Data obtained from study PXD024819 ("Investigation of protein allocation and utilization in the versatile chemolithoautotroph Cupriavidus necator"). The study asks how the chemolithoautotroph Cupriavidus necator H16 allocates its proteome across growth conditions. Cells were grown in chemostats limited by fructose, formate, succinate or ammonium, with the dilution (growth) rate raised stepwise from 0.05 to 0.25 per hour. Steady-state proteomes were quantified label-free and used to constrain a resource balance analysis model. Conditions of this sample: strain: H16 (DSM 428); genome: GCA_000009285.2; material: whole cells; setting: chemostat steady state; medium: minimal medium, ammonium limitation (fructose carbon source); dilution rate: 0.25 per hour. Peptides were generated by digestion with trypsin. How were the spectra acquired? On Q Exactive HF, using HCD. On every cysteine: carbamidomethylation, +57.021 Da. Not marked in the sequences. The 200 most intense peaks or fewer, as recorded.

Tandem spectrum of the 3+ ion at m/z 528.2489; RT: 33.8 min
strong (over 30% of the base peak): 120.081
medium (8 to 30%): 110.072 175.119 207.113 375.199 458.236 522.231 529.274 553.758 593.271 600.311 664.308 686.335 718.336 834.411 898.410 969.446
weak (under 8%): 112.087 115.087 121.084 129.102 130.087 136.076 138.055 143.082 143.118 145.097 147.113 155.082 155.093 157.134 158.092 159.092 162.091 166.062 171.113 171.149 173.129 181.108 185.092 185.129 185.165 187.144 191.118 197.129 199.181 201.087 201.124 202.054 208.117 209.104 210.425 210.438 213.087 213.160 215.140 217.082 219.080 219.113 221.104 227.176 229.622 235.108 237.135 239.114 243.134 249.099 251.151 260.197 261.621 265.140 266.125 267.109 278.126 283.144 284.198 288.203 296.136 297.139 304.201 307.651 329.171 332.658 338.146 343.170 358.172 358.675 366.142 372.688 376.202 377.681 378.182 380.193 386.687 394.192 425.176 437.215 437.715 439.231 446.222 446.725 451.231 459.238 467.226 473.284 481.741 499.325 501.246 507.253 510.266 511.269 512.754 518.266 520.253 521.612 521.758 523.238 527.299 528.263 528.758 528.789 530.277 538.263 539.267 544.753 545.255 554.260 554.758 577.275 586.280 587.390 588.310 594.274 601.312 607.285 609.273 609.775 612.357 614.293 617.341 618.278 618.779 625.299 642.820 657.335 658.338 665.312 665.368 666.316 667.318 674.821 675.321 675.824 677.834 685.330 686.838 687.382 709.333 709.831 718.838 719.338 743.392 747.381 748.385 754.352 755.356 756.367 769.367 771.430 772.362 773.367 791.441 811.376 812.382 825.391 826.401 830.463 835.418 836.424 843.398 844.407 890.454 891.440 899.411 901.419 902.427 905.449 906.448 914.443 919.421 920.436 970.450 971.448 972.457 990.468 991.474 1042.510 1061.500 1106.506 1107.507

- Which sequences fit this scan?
  * FSIEHASFAAM(ox)AER, high

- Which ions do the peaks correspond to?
  immonium H	110.072
immonium R-NH3	112.087
int. AA-CO	115.087
immonium F	120.081
immonium F 13C	121.084
int. AA	143.082
y1-NH3	158.092
int. SI-CO	173.129
y1	175.119
int. HA-CO	181.108
int. FA-CO	191.118
int. AE	201.087
int. SI	201.124
a2	207.113
a2 13C	208.117
int. HA	209.104
int. IE-CO	215.140
int. AM(ox)	219.080
int. FA	219.113
y4-CH4SO++	229.622
b2	235.108
int. EH-CO	239.114
int. IE	243.134
int. EH-H2O	249.099
y4++	261.621
y5-CH4SO++	265.140
int. EH	267.109
int. HAS-H2O	278.126
int. HAS	296.136
y5++	297.139
b5++	307.651
y6++	332.658
int. EHA	338.146
b6++	343.170
y3-NH3	358.172
y3	375.199
y3 13C	376.202
b7-H2O++	377.681
b7-H2O++ 13C	378.182
int. IEH	380.193
b7++	386.687
int. EHAS	425.176
int. IEHA	451.231
y4-CH4SO	458.236
y4-CH4SO 13C	459.238
int. SIEH	467.226
y10-CH4SO++	521.758
y4	522.231
y4 13C	523.238
y5-CH4SO	529.274
y5-CH4SO 13C	530.277
y10-H2O++	544.753
y10++	553.758
y10++ 13C	554.260
y10++ 13C2	554.758
y11-CH4SO++	586.280
y5	593.271
y5 13C	594.274
y6-CH4SO	600.311
y6-CH4SO 13C	601.312
y11-H2O++	609.273
y11-H2O++ 13C	609.775
b5	614.293
y11++	618.278
y11++ 13C	618.779
y12-CH4SO++	642.820
a6	657.335
y6	664.308
y6 13C	665.312
y6 13C2	666.316
b6-H2O	667.318
y12++	674.821
y12++ 13C	675.321
y12++ 13C2	675.824
b6	685.330
y13-CH4SO++	686.335
y13-CH4SO++ 13C	686.838
y13-H2O++	709.333
y13-H2O++ 13C	709.831
y13++	718.336
y13++ 13C	718.838
y13++ 13C2	719.338
y7-CH4SO	747.381
y7-CH4SO 13C	748.385
b7-H2O	754.352
b7-H2O 13C	755.356
b7	772.362
b7 13C	773.367
y7	811.376
y7 13C	812.382
y8-CH4SO	834.411
y8-CH4SO 13C	835.418
y8-CH4SO 13C2	836.424
y8	898.410
y8 13C	899.411
b8-H2O	901.419
b8-H2O 13C	902.427
y9-CH4SO	905.449
y9-CH4SO 13C	906.448
y9	969.446
y9 13C	970.450
y9 13C2	971.448
b9-H2O	972.457
b9	990.468
b9 13C	991.474
y10-CH4SO	1042.510
b10	1061.500
y10	1106.506
y10 13C	1107.507

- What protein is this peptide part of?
  Ribosomal RNA small subunit methyltransferase H (rsmH, Q0K6L6), residues 79 to 92.

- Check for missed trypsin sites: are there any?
  None were missed.